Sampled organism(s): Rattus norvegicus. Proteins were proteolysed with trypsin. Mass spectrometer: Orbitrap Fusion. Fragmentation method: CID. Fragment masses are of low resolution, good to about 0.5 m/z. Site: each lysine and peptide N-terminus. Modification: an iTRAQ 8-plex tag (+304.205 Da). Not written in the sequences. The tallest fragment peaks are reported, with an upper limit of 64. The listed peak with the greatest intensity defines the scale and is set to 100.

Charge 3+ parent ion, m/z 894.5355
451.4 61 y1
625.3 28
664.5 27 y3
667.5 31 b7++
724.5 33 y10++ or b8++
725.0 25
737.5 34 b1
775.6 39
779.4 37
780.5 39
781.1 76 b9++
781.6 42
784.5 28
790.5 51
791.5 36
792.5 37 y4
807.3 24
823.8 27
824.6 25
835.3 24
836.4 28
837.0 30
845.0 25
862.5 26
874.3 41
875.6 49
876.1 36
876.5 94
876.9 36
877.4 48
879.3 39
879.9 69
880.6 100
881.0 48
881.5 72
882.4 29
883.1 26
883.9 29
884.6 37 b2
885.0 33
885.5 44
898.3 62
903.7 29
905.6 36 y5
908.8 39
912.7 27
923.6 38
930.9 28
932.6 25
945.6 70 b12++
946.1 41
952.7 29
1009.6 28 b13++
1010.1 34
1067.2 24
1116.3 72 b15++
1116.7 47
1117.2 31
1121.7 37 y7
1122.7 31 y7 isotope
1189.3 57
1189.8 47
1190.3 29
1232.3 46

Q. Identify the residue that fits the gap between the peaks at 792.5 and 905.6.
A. A difference of 113.1 is observed; it matches leucine or isoleucine (L/I), residue mass 113.1.

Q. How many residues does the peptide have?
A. The peptide is 16 residues long.

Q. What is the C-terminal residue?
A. Residue: lysine (K).

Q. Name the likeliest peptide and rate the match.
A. KFPGPVVNLSEIQNVK
Reliability: near certain, 99%

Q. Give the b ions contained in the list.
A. b1, b2, b7, b9, b12, b13 and b15.